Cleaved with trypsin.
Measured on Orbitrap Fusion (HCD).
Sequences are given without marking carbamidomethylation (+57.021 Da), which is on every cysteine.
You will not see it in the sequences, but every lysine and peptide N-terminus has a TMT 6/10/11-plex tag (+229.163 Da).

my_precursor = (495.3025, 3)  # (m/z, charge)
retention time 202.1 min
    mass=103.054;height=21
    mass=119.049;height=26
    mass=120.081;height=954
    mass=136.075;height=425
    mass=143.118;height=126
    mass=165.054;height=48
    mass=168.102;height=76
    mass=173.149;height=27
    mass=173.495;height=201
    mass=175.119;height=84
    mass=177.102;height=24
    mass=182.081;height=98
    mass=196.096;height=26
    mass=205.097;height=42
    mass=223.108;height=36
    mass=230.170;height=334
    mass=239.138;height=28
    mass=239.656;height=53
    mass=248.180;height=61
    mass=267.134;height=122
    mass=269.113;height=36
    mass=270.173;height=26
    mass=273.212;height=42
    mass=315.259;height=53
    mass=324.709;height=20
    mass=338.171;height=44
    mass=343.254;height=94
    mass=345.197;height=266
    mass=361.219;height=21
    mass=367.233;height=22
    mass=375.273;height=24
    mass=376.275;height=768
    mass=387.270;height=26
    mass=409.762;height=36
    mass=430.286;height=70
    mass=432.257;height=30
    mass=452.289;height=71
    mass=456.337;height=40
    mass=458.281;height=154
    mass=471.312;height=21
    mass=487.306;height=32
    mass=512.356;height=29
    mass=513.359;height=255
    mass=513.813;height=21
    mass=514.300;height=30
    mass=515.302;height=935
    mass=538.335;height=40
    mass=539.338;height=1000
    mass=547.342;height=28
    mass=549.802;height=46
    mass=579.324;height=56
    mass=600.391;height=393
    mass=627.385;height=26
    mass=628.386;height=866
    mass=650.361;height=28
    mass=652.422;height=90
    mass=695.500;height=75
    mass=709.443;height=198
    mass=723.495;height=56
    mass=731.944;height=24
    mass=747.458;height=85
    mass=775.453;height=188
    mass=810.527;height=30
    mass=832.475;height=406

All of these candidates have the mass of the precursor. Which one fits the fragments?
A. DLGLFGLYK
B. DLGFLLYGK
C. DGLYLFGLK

A, sequence DLGLFGLYK. Per candidate, the matched b and y ions number 12 for A, 7 for B and 3 for C.

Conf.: confident
Assignments: 376.275 -> y1; 539.338 -> y2; 270.173 -> y2^2; 652.422 -> y3; 709.443 -> y4; 513.813 -> y7^2; 345.197 -> b1; 458.281 -> b2; 515.302 -> b3; 628.386 -> b4; 775.453 -> b5; 832.475 -> b6; 430.286 -> a2; 487.306 -> a3; 600.391 -> a4; 747.458 -> a5; 177.102 -> internal FG-28; 205.097 -> internal FG; 120.081 -> imm. F; 136.075 -> imm. Y; 230.170 -> whole tag